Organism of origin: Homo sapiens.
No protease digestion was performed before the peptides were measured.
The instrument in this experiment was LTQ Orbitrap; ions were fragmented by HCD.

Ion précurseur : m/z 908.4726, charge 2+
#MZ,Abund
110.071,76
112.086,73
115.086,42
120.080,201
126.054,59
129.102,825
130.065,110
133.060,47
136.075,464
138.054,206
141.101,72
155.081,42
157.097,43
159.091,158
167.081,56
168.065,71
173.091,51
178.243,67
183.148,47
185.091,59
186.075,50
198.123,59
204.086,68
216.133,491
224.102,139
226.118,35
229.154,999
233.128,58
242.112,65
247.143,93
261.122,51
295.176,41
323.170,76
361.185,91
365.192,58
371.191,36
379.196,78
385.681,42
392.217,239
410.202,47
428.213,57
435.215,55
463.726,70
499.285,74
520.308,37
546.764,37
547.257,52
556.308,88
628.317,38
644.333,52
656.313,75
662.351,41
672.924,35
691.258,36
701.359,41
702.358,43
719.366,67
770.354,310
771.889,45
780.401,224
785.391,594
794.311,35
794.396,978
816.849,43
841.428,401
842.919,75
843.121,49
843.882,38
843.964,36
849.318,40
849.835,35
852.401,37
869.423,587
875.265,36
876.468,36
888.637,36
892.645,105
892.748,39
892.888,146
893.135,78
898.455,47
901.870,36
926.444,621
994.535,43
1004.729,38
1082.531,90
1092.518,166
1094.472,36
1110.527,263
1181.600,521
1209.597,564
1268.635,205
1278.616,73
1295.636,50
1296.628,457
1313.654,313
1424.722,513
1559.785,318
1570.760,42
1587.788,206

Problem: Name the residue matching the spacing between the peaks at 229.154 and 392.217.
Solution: The residue matching the gap of 163.063 is tyrosine (Y), residue mass 163.063.

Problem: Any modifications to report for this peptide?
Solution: Yes, it carries cyclisation to pyroglutamate on the N-terminus.

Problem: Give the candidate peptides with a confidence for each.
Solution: (pyro)-QPRQYNVGPSVSKYPL (almost certain, 99%)

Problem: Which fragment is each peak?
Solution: imm R-NH3 = 112.086; internal-VG-CO = 129.102; imm Y = 136.075; internal-GP = 155.081; internal-VG = 157.097; internal-PS-H2O = 167.081; internal-PS = 185.091; internal-SK-H2O = 198.123; internal-SK = 216.133; internal-GPS-H2O = 224.102; y2 = 229.154; internal-YP-CO = 233.128; internal-GPS = 242.112; internal-YP = 261.122; internal-SKY-H2O = 361.185; b3 = 365.192; internal-PSVS = 371.191; internal-SKY = 379.196; y3 = 392.217; b8 2+ = 463.726; internal-PSVSK = 499.285; y4 = 520.308; b10-H2O 2+ = 546.764; b10-NH3 2+ = 547.257; a5 = 628.317; b5 = 656.313; y12 2+ = 662.351; b6 = 770.354; b14-H2O 2+ = 785.391; b14 2+ = 794.396; a7 = 841.428; b15 2+ = 842.919; b7-NH3 = 852.401; b7 = 869.423; a8 = 898.455; b8 = 926.444; a10 = 1082.531; b10-H2O = 1092.518; b10 = 1110.527; a11 = 1181.600; b11 = 1209.597; a12 = 1268.635; b12-H2O = 1278.616; b12 = 1296.628; b13 = 1424.722; a14 = 1559.785; b14-NH3 = 1570.760; b14 = 1587.788

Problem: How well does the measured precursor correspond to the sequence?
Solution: We calculate m/z 908.4730, so the error is -0.5 ppm.